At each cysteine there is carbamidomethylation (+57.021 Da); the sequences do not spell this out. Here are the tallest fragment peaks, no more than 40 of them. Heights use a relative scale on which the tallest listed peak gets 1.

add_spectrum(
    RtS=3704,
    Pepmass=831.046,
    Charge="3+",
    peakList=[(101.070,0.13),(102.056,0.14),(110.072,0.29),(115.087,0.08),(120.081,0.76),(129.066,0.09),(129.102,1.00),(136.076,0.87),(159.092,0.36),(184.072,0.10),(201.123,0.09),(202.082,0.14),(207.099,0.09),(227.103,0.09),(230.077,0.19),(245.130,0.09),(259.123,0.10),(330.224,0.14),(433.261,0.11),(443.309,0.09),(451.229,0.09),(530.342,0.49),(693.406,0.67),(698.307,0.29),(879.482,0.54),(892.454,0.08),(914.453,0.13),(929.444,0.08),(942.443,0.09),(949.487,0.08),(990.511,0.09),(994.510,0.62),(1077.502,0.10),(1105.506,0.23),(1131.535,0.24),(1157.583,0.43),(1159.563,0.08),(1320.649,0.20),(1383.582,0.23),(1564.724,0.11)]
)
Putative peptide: NDPENKNDPFYYDWYSLRVG-[Amidated]
Confidence in the match: 0.99
Calculated mass: 2490.1240 Da
Matched intensity: 66%
Source protein: FXYD domain-containing ion transport regulator 3 (Fxyd3, Q61835)
Protein positions: 21-40
Residues the ladder does not order: N1-D2, P3-K6, N7-F10, R18-G20
Interpreted peaks: 102.056 [E immonium], 120.081 [F immonium], 136.076 [Y immonium], 159.092 [W immonium], 201.123 [int(SL)], 202.082 [a2+], 227.103 [int(PE)], 230.077 [b2+], 245.130 [int(PF)], 330.224 [y3+], 443.309 [y4+], 530.342 [y5+], 693.406 [y6+], 698.307 [b6+], 879.482 [y7+], 994.510 [y8+], 1131.535 [y18++], 1157.583 [y9+], 1320.649 [y10+]

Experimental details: Sample from Mus musculus. Sample conditions: extract: 80% acetonitrile supernatant, HLB solid phase extraction, reduced and alkylated peptides. The spectra come from peptides that were not subjected to protease digestion. These spectra were measured on Q Exactive.